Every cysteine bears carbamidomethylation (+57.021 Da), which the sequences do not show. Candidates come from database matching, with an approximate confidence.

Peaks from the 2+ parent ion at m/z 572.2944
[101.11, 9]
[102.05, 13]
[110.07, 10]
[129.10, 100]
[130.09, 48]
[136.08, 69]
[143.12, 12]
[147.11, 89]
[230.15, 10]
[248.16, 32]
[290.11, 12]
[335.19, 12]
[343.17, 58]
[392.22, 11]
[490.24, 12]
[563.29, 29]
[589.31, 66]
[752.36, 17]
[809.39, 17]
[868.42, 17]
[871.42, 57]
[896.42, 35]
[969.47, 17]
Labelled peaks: 147.11: y1+ +K, 248.16: y2+ +T, 335.19: y3+ +S, 392.22: y4+ +G, 343.17: b3+ +RAN[+0.9840], 490.24: b4+ +F, 589.31: b5+ +V, 752.36: b6+ +Y, 809.39: b7+ +G, 896.42: b8+ +S, 129.10: y1-H2O+, 130.09: y1-NH3+, 230.15: y2-H2O+, 969.47: y9-H2O+, 868.42: a8+, 563.29: precursor-H2O++, 101.11: imm. K, 136.08: imm. Y
Hits:
1. RAN[+0.9840]FVYGSTK, 98%
Mods: deamidation on N3
Molecular formula: C51H78N14O16
Matched intensity: 86%
Bond coverage: 7 of 9
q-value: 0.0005
Measured neutral mass: 1142.574 Da
Residues whose order the peaks leave open: R1-N3

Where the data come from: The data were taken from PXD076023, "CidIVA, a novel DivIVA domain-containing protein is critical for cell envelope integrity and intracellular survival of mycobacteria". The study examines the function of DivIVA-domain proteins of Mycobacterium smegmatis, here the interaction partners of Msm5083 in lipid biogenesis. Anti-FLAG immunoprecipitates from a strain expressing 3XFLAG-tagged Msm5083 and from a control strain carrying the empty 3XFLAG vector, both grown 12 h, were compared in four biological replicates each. Conditions of this sample: organism: Mycobacterium smegmatis; material: cell lysate immunoprecipitate; treatment: anti-FLAG pull-down; time: 12 h growth. Digested with trypsin. Acquisition: HCD on orbitrap.